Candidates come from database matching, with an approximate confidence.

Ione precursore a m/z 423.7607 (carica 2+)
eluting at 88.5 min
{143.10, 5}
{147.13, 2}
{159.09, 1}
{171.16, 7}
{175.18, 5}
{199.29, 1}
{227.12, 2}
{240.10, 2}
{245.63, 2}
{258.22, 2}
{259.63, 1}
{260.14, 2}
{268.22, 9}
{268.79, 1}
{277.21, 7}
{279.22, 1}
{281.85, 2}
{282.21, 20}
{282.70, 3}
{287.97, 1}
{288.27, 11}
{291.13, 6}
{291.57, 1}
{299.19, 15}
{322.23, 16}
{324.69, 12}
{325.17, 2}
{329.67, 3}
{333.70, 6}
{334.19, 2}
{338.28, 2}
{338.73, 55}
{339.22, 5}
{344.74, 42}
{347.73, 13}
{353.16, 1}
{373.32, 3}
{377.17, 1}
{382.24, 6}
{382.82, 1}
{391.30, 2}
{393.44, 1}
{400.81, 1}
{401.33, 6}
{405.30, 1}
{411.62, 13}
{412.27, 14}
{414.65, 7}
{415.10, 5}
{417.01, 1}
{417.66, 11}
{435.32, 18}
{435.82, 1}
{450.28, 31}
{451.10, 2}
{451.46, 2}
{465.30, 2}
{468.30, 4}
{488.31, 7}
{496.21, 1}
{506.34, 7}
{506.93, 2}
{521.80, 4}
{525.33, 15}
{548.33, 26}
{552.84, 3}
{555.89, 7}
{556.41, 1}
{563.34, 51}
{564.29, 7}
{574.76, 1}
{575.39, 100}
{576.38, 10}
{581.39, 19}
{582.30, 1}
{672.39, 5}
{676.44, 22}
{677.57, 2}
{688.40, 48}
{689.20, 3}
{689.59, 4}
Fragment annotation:
m/z 143.10: a2
m/z 171.16: b2
m/z 175.18: y1
m/z 282.21: b3-NH3
m/z 299.19: b3
m/z 322.23: y2
m/z 338.73: y5++
m/z 412.27: b4
m/z 435.32: y3
m/z 525.33: b5
m/z 548.33: y4
m/z 672.39: b6
m/z 676.44: y5
m/z 677.57: y5 isotope
Ranking: {"GLQLLFR": "confident"}
Chemical formula: C40H67N11O9; Matched intensity: 30%; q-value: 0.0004; Precursor neutral mass: 845.507 Da

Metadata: The sample material stems from Prymnesium parvum. Conditions of this sample: strain: 12B1; material: lyophilized cell pellet; extract: tryptic peptides (urea/SDS lysate). Protease for the digest: trypsin. Instrument: Orbitrap Fusion, CID. The fragment scans are low resolution (about ±0.5 m/z).